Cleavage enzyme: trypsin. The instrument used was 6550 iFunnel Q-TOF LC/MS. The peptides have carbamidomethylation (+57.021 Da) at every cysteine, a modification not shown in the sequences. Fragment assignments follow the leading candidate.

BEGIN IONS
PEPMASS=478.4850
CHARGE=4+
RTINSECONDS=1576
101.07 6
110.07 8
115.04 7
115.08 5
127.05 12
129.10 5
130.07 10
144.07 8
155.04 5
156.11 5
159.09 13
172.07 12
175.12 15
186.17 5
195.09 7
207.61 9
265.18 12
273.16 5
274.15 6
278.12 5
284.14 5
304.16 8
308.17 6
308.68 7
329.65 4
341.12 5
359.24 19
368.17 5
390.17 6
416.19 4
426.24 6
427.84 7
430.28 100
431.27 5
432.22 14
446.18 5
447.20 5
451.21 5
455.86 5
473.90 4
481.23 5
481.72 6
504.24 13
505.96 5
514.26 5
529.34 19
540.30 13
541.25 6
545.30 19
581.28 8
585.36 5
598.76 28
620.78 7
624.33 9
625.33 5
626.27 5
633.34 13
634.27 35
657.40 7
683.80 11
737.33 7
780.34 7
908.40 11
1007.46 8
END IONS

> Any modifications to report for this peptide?
No modification to report.

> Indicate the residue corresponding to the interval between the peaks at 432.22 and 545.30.
Taking the difference yields 113.08, in agreement with leucine or isoleucine (L/I), residue mass 113.08.

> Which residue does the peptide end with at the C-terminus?
Arginine, i.e. R.

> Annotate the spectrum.
Q immonium (101.07), H immonium (110.07), y2-NH3++ (144.07), y1 (175.12), y3-H2O++ (207.61), y4++ (273.16), y2 (304.16), y3 (432.22), b8-H2O++ (481.72), b9++ (541.25), y4 (545.30), b5 (581.28), b10++ (598.76), b11++ (634.27), b12++ (683.80)

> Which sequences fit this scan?
ACHLVHDFTDAVIQER
Conf.: 99%

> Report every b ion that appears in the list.
b5, b9, b10, b11 and b12.

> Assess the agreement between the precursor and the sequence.
Using the theoretical m/z of 478.4849, one obtains an error of +0.2 ppm.